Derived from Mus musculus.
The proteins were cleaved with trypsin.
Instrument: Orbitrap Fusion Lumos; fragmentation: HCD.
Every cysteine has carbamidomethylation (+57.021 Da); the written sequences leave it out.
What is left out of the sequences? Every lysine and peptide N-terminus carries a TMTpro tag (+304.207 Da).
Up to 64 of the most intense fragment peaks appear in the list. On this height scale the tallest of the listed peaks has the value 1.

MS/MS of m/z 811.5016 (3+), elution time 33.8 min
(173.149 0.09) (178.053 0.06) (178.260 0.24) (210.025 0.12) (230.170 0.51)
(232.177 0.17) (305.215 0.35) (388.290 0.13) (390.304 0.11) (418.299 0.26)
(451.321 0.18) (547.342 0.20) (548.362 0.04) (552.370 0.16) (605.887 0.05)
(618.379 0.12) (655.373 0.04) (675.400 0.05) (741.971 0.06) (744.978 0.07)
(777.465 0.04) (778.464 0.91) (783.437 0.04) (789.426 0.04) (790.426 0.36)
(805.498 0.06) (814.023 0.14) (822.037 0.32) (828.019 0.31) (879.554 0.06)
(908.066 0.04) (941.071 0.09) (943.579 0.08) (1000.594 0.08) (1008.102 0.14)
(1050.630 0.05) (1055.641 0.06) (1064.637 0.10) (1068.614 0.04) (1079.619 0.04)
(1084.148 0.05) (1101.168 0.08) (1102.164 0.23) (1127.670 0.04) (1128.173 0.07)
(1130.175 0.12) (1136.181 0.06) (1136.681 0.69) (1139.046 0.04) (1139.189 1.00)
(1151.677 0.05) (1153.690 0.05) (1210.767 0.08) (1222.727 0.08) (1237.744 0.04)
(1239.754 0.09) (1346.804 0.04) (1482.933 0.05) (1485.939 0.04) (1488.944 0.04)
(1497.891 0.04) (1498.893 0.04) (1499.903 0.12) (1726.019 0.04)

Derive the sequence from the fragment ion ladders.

The 3+ precursor at m/z 811.5016 corresponds to a neutral mass of 2431.483 Da.

The y ions, taken from the C-terminus, build up from water plus a proton (19.018):
y1 451.321: +432.303 = K(+304.21)
y2 552.370: +101.049 = T
y4 778.464: +226.094 = a gap that may be E + P (this step gives no order)
y5 1210.767: +432.303 = K(+304.21)
From the final y ion to the whole peptide (MH+): 1221.72 = an open gap

The b ions, taken from the N-terminus, build up from a proton (1.007):
b1 418.299: +417.292 = L/I with the terminal +304.21
b2 547.342: +129.043 = E
b3 618.379: +71.037 = A
b4 675.400: +57.021 = G
b5 790.426: +115.026 = D
b6 1222.727: +432.301 = K(+304.21)

Together the steps give LEAGDKK[gap 226.094]TK, with each open stretch written as its mass. I and L are not distinguished.

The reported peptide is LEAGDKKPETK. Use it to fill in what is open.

PE accounts for the 226.094 gap (calc. 226.095).
Calculated mass 2431.479 Da; observed 2431.483 Da.

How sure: 0.99
Interpreted peaks:
- tag ion, 305.215
- a1, 390.304
- b1, 418.299
- y1, 451.321
- b2, 547.342
- y2, 552.370
- y5(2+), 605.887
- b3, 618.379
- b4, 675.400
- y4, 778.464
- b5, 790.426
- p-18(3+), 805.498
- y6(2+), 822.037
- b7(2+), 828.019
- y7(2+), 879.554
- y8(2+), 908.066
- b9(2+), 941.071
- y9(2+), 943.579
- y10(2+), 1008.102
- y5, 1210.767
- b6, 1222.727